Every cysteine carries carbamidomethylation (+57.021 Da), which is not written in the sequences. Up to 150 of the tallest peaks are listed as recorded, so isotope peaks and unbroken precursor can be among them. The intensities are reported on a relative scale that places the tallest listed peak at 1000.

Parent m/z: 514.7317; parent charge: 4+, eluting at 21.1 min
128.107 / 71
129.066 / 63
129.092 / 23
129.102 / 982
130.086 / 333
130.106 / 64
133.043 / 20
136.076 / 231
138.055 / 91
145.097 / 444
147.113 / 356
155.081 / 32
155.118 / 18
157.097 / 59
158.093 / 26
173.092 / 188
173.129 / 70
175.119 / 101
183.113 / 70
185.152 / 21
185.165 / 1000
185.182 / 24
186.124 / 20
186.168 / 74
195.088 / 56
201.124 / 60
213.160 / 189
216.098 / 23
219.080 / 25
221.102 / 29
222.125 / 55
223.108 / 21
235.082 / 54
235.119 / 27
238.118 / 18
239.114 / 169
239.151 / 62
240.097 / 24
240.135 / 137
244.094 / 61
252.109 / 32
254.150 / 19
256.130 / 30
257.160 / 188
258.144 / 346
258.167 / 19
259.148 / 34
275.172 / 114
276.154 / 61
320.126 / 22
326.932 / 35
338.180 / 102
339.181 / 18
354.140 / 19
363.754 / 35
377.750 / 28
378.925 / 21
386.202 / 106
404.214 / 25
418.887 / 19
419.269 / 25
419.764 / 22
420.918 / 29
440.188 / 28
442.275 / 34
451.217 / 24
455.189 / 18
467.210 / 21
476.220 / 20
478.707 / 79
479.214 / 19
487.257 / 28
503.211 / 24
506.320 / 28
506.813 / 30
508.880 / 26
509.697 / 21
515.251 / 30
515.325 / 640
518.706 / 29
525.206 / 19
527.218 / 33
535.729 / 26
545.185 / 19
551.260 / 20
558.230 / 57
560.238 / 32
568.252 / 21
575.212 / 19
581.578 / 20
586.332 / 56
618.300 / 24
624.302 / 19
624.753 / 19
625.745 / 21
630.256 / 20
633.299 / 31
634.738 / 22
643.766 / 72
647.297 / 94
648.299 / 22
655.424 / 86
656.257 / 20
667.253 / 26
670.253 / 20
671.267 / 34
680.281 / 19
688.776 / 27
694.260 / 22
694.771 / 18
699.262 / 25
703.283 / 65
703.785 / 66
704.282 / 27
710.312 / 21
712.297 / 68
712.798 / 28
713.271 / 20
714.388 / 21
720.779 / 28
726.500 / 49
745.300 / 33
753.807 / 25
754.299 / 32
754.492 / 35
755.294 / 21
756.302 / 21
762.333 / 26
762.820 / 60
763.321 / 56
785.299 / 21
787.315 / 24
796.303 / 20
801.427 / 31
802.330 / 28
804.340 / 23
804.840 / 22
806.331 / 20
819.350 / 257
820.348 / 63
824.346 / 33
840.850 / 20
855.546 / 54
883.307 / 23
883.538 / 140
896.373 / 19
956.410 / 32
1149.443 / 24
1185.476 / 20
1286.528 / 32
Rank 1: LVTAM[Oxidation]THTDNHGDNEEQK, 0.99
Formula: C82H130N26O34S | Monoisotopic mass: 2054.8963 Da | Mass error: +0.7 ppm | Intensity explained: 61% | Bond coverage: 14 of 17 | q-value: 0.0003 | Measured neutral mass: 2054.898 Da
Assigned peaks:
| m/z | ion |
|---|---|
| 185.165 | a2 |
| 129.102 | y1-H2O |
| 145.097 | int(TA-CO) |
| 147.113 | y1 |
| 258.144 | y2-NH3 |
| 130.086 | y1-NH3 |
| 819.350 | y7 |
| 213.160 | b2 |
| 257.160 | y2-H2O |
| 173.092 | int(TA) |
| 239.114 | int(TH) |
| 275.172 | y2 |
| 386.202 | y3-H2O |
| 647.297 | y5 |
| 478.707 | y8 2+ |
| 186.168 | a2 M+1 |
| 643.766 | y11 2+ |
| 173.129 | int(VT-CO) |
| 183.113 | int(VT-H2O) |
| 712.297 | y12 2+ |
| 703.785 | y12-NH3 2+ |
| 130.106 | y1-H2O M+1 |
| 820.348 | y7 M+1 |
| 244.094 | int(NE) |
| 201.124 | int(VT) |
| 762.820 | y13 2+ |
| 195.088 | int(HG) |
| 763.321 | y13 2+ M+1 |
| 259.148 | y2-NH3 M+1 |
| 745.300 | y6-NH3 |
| 527.218 | y9-NH3 2+ |
| 252.109 | int(NH) |
| 155.081 | int(TA-H2O) |
| 956.410 | y8 |
| 1286.528 | y11 |
| 515.251 | y4-H2O |
| 221.102 | int(TH-H2O) |
| 802.330 | y7-NH3 |
| 712.798 | y12 2+ M+1 |
| 704.282 | y12-NH3 2+ M+1 |
| 535.729 | y9 2+ |
| 508.880 | y13 3+ |
| 762.333 | y6 |
| 404.214 | y3 |
| 219.080 | int(AM[Oxidation]) |
| 216.098 | int(NE-CO) |
| 648.299 | y5 M+1 |
| 320.126 | int(TAM[Oxidation]) |
| 1185.476 | y10 |
| 581.578 | y15 3+ |
| 354.140 | int(HTD) |
| 479.214 | y8 2+ M+1 |
| 455.189 | int(THTD) |

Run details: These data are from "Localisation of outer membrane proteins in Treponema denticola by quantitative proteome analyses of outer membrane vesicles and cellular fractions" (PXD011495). The sample under study is from Treponema denticola ATCC 35405. Sample details: strain: ATCC 35405. Cleavage enzyme: trypsin. MS/MS on Q Exactive, fragmentation by HCD.